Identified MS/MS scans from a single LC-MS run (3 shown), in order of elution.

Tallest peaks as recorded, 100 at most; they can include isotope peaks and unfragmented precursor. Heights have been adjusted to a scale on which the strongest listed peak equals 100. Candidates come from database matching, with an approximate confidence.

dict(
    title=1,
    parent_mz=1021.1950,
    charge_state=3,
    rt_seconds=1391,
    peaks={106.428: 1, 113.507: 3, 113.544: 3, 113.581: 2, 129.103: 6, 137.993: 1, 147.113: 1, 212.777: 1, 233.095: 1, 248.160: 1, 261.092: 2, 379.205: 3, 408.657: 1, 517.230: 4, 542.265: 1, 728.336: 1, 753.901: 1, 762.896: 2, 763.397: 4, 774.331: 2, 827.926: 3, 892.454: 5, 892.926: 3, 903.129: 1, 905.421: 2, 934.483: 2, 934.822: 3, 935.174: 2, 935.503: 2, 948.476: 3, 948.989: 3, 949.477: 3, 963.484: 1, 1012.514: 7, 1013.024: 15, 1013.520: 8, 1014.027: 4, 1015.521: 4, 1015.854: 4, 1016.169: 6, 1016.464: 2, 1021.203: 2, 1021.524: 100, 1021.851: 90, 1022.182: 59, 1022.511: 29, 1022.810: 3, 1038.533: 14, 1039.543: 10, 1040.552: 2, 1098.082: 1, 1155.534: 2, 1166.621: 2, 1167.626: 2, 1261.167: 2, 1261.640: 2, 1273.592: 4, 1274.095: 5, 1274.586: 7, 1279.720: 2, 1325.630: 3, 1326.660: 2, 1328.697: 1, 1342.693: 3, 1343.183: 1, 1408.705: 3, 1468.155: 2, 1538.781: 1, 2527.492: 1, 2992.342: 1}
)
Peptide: MEEPMRPQGVGLKAEELKPGQTLYMTK
Estimated confidence: 90%
Runners-up: none
Formula: C133H221N35O41S3 | Calculated mass: 3060.5446 Da | Precursor mass error: +6.1 ppm | Matched intensity: 22% | Protein's organism: Acididesulfobacillus acetoxydans
Identified fragments:
147.113,y(1)
248.160,y(2)
379.205,y(3)
542.265,y(4)
1038.533,y(9)
1166.621,y(10)
1279.720,y(11)
261.092,b(2)
774.331,b(6)
1155.534,b(10)
1325.630,b(12)
762.896,b(14)(2+)
948.476,b(17)(2+)
1012.514,b(18)(2+)
129.103,y(1)-18
233.095,a(2)
1015.521,prec-17(3+)
763.397,b(14)(2+) 13C
1013.024,b(18)(2+) 13C
1013.520,b(18)(2+) 13C2
1014.027,b(18)(2+) 13C3
1015.854,prec-17(3+) 13C
1039.543,y(9) 13C
1040.552,y(9) 13C2
1167.626,y(10) 13C

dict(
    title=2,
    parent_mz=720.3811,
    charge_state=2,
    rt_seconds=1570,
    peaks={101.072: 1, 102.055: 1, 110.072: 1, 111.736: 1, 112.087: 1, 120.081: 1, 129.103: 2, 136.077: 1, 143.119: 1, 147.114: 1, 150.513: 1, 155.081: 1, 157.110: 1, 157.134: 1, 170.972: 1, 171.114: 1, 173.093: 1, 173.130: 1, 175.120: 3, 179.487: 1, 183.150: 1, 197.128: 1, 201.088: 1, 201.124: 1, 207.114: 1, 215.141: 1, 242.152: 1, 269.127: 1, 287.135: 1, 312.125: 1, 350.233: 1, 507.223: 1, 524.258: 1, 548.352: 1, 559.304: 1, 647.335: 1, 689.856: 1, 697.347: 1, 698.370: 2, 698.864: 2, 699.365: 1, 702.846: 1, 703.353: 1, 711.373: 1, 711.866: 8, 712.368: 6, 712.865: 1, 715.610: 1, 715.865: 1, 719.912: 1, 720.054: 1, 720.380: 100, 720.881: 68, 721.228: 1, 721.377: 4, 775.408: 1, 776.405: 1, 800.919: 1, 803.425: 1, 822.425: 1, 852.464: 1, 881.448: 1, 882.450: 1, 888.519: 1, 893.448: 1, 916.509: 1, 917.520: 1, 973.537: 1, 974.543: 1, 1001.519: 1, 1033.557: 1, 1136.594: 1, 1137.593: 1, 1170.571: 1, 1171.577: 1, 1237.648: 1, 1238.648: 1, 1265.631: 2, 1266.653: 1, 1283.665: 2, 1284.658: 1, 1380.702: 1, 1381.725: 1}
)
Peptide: RLGMTPFLGYER
Estimated confidence: 99%
Runners-up: none
Formula: C65H102N18O17S | Calculated mass: 1438.7391 Da | Precursor mass error: +5.9 ppm | Matched intensity: 90% | Protein's organism: Acididesulfobacillus acetoxydans
Identified fragments:
175.120,y(1)
524.258,y(4)
881.448,y(7)
1170.571,y(10)
1283.665,y(11)
559.304,b(5)
803.425,b(7)
916.509,b(8)
973.537,b(9)
1136.594,b(10)
1265.631,b(11)
157.110,y(1)-18
287.135,y(2)-17
507.223,y(4)-17
888.519,a(8)
1237.648,a(11)
711.373,prec-18(2+)
711.866,prec-17(2+)
720.380,prec(2+)
143.119,int(LG-28)
171.114,int(LG)
102.055,Imm-E
112.087,Imm-R-17
120.081,Imm-F
136.077,Imm-Y
712.368,prec-17(2+) 13C
712.865,prec-17(2+) 13C2
720.881,prec(2+) 13C
721.377,prec(2+) 13C2
882.450,y(7) 13C
917.520,b(8) 13C
974.543,b(9) 13C
1137.593,b(10) 13C
1171.577,y(10) 13C
1238.648,a(11) 13C
1284.658,y(11) 13C

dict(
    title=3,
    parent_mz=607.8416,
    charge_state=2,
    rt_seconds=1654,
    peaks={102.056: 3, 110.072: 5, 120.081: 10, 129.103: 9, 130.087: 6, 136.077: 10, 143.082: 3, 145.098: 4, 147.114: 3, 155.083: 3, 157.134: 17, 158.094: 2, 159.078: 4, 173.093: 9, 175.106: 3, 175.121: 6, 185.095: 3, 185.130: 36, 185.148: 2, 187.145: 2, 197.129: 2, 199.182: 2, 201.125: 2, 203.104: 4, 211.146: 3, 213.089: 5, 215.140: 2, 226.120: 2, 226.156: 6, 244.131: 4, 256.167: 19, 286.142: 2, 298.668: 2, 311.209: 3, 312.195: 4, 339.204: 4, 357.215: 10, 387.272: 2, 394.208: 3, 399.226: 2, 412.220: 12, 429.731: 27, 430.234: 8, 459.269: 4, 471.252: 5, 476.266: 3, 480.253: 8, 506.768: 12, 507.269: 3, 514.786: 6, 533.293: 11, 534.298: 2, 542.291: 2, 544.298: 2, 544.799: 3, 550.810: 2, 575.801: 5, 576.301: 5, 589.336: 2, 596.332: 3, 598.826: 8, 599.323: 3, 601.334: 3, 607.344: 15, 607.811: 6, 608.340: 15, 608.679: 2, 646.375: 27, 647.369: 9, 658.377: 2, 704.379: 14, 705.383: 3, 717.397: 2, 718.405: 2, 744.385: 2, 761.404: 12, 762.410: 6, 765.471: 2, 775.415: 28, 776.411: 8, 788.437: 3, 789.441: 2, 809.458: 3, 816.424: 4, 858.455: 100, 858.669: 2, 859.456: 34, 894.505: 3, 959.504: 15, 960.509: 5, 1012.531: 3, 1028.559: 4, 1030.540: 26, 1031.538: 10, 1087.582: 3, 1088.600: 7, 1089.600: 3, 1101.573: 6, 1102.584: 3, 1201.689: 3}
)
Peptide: LAATPDLGGMLR
Estimated confidence: 90%
Runners-up: none
Formula: C52H91N15O16S | Calculated mass: 1213.6489 Da | Precursor mass error: +16.2 ppm | Matched intensity: 61% | Protein's organism: Acididesulfobacillus acetoxydans
Identified fragments:
175.121,y(1)
476.266,y(4)
533.293,y(5)
646.375,y(6)
761.404,y(7)
858.455,y(8)
429.731,y(8)(2+)
959.504,y(9)
480.253,y(9)(2+)
1030.540,y(10)
1101.573,y(11)
185.130,b(2)
256.167,b(3)
357.215,b(4)
158.094,y(1)-17
471.252,y(9)-18(2+)
1012.531,y(10)-18
506.768,y(10)-18(2+)
542.291,y(11)-18(2+)
339.204,b(4)-18
157.134,a(2)
598.826,prec-18(2+)
143.082,int(AA)
145.098,int(AT-28)
155.083,int(AT-18)
173.093,int(AT)
185.095,int(PD-28)
213.089,int(PD)
226.120,int(AAT-18)
244.131,int(AAT)
286.142,int(DLG)
430.234,y(8)(2+) 13C
507.269,y(10)-18(2+) 13C
534.298,y(5) 13C
599.323,prec-18(2+) 13C
762.410,y(7) 13C
859.456,y(8) 13C
960.509,y(9) 13C
1031.538,y(10) 13C
1102.584,y(11) 13C

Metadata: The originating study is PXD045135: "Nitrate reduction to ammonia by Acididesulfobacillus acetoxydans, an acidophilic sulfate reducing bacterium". Derived from Acididesulfobacillus acetoxydans. Acididesulfobacillus acetoxydans, an acidophilic sulfate reducer, was grown with nitrate or sulfate as electron acceptor to find enzymes of dissimilatory nitrate reduction to ammonium. Comparative proteomics of four biological replicates per condition was performed. Sample details: strain: DSM 29876; material: cells; medium: anoxic basal medium with glycerol and yeast extract; time: mid-exponential phase; treatment: nitrate as electron acceptor (20 mM nitrate). Peptides were produced with trypsin as the protease. Data were collected with HCD fragmentation on Orbitrap Exploris 480.